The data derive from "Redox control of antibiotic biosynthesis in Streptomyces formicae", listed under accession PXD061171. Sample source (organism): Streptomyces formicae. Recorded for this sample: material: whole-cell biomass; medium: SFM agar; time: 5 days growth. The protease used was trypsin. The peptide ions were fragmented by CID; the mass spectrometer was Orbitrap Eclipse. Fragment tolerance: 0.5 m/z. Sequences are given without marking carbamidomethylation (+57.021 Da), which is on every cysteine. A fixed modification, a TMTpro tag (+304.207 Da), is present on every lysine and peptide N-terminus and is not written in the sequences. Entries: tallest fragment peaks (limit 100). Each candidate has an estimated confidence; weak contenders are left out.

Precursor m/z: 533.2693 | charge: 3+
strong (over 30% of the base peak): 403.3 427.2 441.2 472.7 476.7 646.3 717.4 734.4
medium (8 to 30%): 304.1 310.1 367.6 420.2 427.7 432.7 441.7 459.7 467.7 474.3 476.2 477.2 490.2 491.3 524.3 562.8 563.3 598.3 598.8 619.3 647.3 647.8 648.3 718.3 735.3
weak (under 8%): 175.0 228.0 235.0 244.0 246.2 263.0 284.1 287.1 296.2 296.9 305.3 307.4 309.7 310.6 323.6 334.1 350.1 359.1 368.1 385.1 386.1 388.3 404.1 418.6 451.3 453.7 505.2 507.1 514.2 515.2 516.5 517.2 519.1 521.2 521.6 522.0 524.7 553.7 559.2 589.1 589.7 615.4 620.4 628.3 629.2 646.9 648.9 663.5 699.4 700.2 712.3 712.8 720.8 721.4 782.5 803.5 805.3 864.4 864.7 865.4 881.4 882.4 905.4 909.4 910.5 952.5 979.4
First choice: WQDFADGAVER [98%]
PTMs: only the fixed ones
Molecular formula: C65[13C]7H105N17[15N]2O22
Calculated mass: 1596.7857 Da
Precursor mass error: +0.2 ppm
Backbone bonds with an ion: 9 of 10
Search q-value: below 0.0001
Protein: Putative secreted protein (KY5_2480, A0A291Q7H2)
Location: 216-226
Protein's organism: Streptomyces formicae
Measured neutral mass: 1596.786 Da
Peak identities: 476.7 (b5^2+), 646.3 (y6), 441.2 (b4^2+), 717.4 (y7), 734.4 (b3), 403.3 (y3), 598.3 (b8^2+), 647.8 (b9^2+), 367.6 (b3^2+), 491.3 (b1), 718.3 (y7 iso1), 432.7 (y8^2+), 304.1 (y2), 562.8 (b7^2+), 467.7 (b5-18^2+), 619.3 (b2), 735.3 (b3 iso1), 310.1 (b2^2+), 490.2 (y9^2+), 474.3 (y4), 881.4 (b4), 979.4 (y9), 404.1 (y3 iso1), 175.0 (y1), 323.6 (y6^2+), 712.3 (b10^2+), 952.5 (b5), 386.1 (y3-17), 882.4 (b4 iso1), 620.4 (b2 iso1)